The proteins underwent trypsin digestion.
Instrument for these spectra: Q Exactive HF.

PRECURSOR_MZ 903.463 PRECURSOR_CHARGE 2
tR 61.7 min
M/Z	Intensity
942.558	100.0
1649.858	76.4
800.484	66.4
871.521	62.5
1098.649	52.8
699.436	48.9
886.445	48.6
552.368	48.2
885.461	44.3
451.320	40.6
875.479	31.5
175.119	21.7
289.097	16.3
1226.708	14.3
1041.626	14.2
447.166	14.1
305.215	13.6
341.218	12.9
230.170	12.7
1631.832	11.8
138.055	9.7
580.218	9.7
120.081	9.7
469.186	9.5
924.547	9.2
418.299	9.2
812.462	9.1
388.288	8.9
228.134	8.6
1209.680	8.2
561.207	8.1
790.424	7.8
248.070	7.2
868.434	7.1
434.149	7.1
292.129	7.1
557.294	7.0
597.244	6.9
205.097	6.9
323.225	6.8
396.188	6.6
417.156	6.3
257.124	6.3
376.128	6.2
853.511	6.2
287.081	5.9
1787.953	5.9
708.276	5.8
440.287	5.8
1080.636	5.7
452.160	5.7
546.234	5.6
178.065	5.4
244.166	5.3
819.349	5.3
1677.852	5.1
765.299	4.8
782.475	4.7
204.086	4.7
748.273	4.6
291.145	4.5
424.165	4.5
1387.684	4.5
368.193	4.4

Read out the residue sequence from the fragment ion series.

The precursor appears at m/z 903.463 with charge 2+; its neutral mass is 1804.911 Da.

In the y series, reading runs from the C-terminus and begins at water plus a proton (19.018):
y1 451.320: +432.302 = K(+304.21)
y2 552.368: +101.048 = T
y3 699.436: +147.068 = F
y4 800.484: +101.048 = T
y5 871.521: +71.037 = A
y6 942.558: +71.037 = A
y7 1041.626: +99.068 = V
y8 1098.649: +57.023 = G
y9 1226.708: +128.059 = Q
The last y ion falls 579.21 short of MH+, which corresponds to a gap that this step does not resolve

b-ion ladder, read starting at the N-terminus, from a single proton (1.007):
b2 205.097: +204.090 = possibly F + G (order not shown)
b3 292.129: +87.032 = S
b4 452.160: +160.031 = C(+57.02)
b5 580.218: +128.058 = Q
b6 708.276: +128.058 = Q
b7 765.299: +57.023 = G

From these steps alone: [204.090 Da]SC[Carbamidomethyl]QQGVAATFTK[TMTpro].

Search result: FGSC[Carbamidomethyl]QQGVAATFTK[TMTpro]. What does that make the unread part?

204.090: FG, 204.090 by calculation
The whole peptide comes to 1804.910 Da, against 1804.911 measured.

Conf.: almost certain, 99%
Assigned peaks: 120.081 (imm F), 205.097 (b2+), 228.134 (int GVA), 248.070 (int SC[Carbamidomethyl]), 257.124 (int QQ), 289.097 (int C[Carbamidomethyl]Q), 292.129 (b3+), 305.215 (whole tag), 376.128 (int SC[Carbamidomethyl]Q), 417.156 (int C[Carbamidomethyl]QQ), 424.165 (a4+), 434.149 (b4-H2O+), 451.320 (y1+), 452.160 (b4+), 552.368 (y2+), 580.218 (b5+), 699.436 (y3+), 708.276 (b6+), 748.273 (b7-NH3+), 765.299 (b7+), 782.475 (y4-H2O+), 800.484 (y4+), 853.511 (y5-H2O+), 871.521 (y5+), 924.547 (y6-H2O+), 942.558 (y6+), 1041.626 (y7+), 1080.636 (y8-H2O+), 1098.649 (y8+), 1209.680 (y9-NH3+), 1226.708 (y9+)